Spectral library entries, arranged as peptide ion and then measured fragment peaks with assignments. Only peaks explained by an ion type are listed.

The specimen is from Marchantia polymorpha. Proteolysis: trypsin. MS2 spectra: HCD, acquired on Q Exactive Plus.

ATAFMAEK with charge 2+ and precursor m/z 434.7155
```text
102.055[64] [immonium E]
120.081[430] [immonium F]
129.102[428] [y_1-H2O]
130.086[231] [y_1-NH3]
145.097[933] [a_2]
147.113[435] [y_1]
155.081[482] [b_2-H2O]
173.092[612] [b_2]
226.118[226] [b_3-H2O]
258.144[143] [y_2-H2O]
276.155[150] [y_2]
332.126[66] [internal MAE]
347.192[384] [y_3]
350.152[256] [internal AFM]
421.187[103] [internal AFMA]
478.232[396] [y_4]
625.299[660] [y_5]
696.338[1000] [y_6]
797.389[183] [y_7]
```
Confidence in the match: 0.99

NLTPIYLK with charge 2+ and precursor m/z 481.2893
```text
129.102[155] [y_1-H2O]
130.086[99] [y_1-NH3]
136.075[96] [immonium Y]
147.112[199] [y_1]
183.148[81] [internal PI-CO]
187.143[39] [internal LT-CO]
199.108[40] [internal TP]
200.139[1000] [a_2]
211.107[101] [b_2-NH3]
211.143[150] [internal PI]
215.138[48] [internal LT]
228.133[347] [b_2]
249.160[44] [internal IY-CO]
260.196[111] [y_2]
277.153[37] [internal IY]
294.181[32] [internal LTP-H2O]
312.154[48] [b_3-NH3]
312.191[70] [internal LTP]
317.201[185] [y_5++]
329.181[113] [b_3]
358.721[37] [y_6-H2O++]
374.206[221] [internal PIY]
423.258[269] [y_3]
472.280[33] [precursor-H2O++]
475.254[118] [internal TPIY]
487.292[66] [internal PIYL]
536.343[69] [y_4]
633.395[583] [y_5]
716.433[42] [y_6-H2O]
734.442[550] [y_6]
847.520[25] [y_7]
```
Confidence in the match: 0.99

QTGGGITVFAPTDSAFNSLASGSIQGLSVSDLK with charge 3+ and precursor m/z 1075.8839
```text
120.080[329] [immonium F]
130.085[132] [y_1-NH3]
147.111[311] [y_1]
201.122[135] [internal TV]
260.195[388] [y_2]
314.132[181] [internal PTD]
375.220[197] [y_3]
384.150[146] [b_5-NH3]
386.200[188] [internal NSLA]
401.169[132] [b_5]
462.253[693] [y_4]
496.250[209] [b_6-H2O]
497.234[186] [b_6-NH3]
514.259[225] [b_6]
561.322[284] [y_5]
597.290[135] [b_7-H2O]
598.282[188] [b_7-NH3]
615.307[131] [b_7]
619.264[152] [internal PTDSAF]
648.351[983] [y_6]
696.366[356] [b_8-H2O]
697.353[179] [b_8-NH3]
714.374[401] [b_8]
761.432[147] [y_7]
818.458[1000] [y_8]
843.432[223] [b_9-H2O]
844.412[141] [b_9-NH3]
861.438[319] [b_9]
914.465[474] [b_10-H2O]
915.449[376] [b_10-NH3]
929.482[338] [y_9-NH3]
932.480[588] [b_10]
946.513[601] [y_9]
1059.605[288] [y_10]
1146.638[334] [y_11]
1203.651[741] [y_12]
1290.681[940] [y_13]
1343.691[140] [y_14-H2O]
1361.724[897] [y_14]
1403.659[158] [b_15]
1550.725[102] [b_16]
1675.857[133] [y_17]
```
Confidence in the match: 0.99

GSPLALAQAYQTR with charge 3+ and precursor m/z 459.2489
```text
101.071[335] [immonium Q]
117.066[312] [a_2]
136.075[691] [immonium Y]
145.061[286] [b_2]
157.133[115] [internal LA-CO]
158.092[51] [y_1-NH3]
175.119[207] [y_1]
183.149[422] [internal PL-CO]
185.127[118] [internal LA]
200.103[132] [internal AQ]
211.143[303] [internal PL]
224.103[66] [b_3-H2O]
242.113[57] [b_3]
276.165[257] [y_2]
282.180[494] [internal PLA]
284.147[93] [y_4++]
374.688[182] [y_6-H2O++]
386.214[51] [y_3-H2O]
387.198[146] [y_3-NH3]
395.264[293] [internal PLAL]
404.224[594] [y_3]
408.224[50] [b_5-H2O]
426.233[119] [b_5]
466.301[296] [internal PLALA]
521.305[74] [b_6-H2O]
539.319[78] [b_6]
550.260[58] [y_4-NH3]
567.288[832] [y_4]
594.361[136] [internal PLALAQ]
610.353[50] [b_7]
638.324[1000] [y_5]
749.355[221] [y_6-NH3]
766.385[202] [y_6]
837.421[215] [y_7]
950.508[131] [y_8]
1021.532[165] [y_9]
```
Confidence in the match: 0.99

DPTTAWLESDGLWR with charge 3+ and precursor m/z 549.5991
```text
102.055[590] [immonium E]
158.093[89] [y_1-NH3]
159.091[414] [immonium W]
175.071[87] [internal SD-CO]
175.119[614] [y_1]
185.092[174] [a_2]
195.077[78] [b_2-H2O]
199.107[161] [internal PT]
203.065[163] [internal SD]
243.133[114] [internal LE]
296.124[91] [b_3-H2O]
314.132[151] [b_3]
344.170[169] [y_2-NH3]
361.198[502] [y_2]
371.191[132] [internal PTTA]
397.169[163] [b_4-H2O]
468.209[415] [b_5-H2O]
474.286[80] [y_3]
486.218[248] [b_5]
531.304[988] [y_4]
646.331[345] [y_5]
654.286[139] [b_6-H2O]
672.295[481] [b_6]
733.361[1000] [y_6]
785.374[249] [b_7]
844.397[280] [y_7-H2O]
862.407[542] [y_7]
```
Confidence in the match: 0.99